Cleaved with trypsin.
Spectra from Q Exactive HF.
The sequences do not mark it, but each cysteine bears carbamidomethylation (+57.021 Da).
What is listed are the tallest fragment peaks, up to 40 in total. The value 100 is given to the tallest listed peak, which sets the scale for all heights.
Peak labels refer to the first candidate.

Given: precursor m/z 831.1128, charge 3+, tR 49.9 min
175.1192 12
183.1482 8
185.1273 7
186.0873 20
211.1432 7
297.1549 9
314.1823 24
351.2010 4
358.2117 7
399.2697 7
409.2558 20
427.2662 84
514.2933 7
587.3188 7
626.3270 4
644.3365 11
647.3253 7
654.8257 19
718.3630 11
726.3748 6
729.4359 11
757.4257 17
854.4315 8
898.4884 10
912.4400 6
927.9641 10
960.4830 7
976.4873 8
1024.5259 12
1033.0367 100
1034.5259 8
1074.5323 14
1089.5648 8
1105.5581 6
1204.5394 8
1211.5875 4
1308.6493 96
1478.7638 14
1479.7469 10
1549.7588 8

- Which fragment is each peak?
  175.1192 -> y1 | 183.1482 -> IP-CO internal | 185.1273 -> IA internal | 186.0873 -> b2 | 211.1432 -> IP internal | 297.1549 -> b3-NH3 | 314.1823 -> b3 | 358.2117 -> PLF internal | 399.2697 -> a4 | 409.2558 -> b4-H2O | 427.2662 -> b4 | 587.3188 -> PLFSAA internal | 647.3253 -> y5 | 654.8257 -> y11++ | 718.3630 -> y6 | 757.4257 -> b15-H2O++ | 854.4315 -> y16++ | 927.9641 -> y17++ | 960.4830 -> y8 | 1024.5259 -> y19-NH3++ | 1033.0367 -> y19++ | 1074.5323 -> y9 | 1089.5648 -> y20++ | 1211.5875 -> y10 | 1308.6493 -> y11 | 1478.7638 -> y13

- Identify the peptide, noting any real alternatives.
  GQKIPLFSAAGLPHNEIAAQICR
How sure: near certain

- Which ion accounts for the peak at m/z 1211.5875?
  That's y10 at m/z 1211.5875, in other words the last 10 residues (HNEIAAQICR), charge 1+.

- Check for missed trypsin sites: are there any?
  Cleavage did not occur after K3; the total is 1.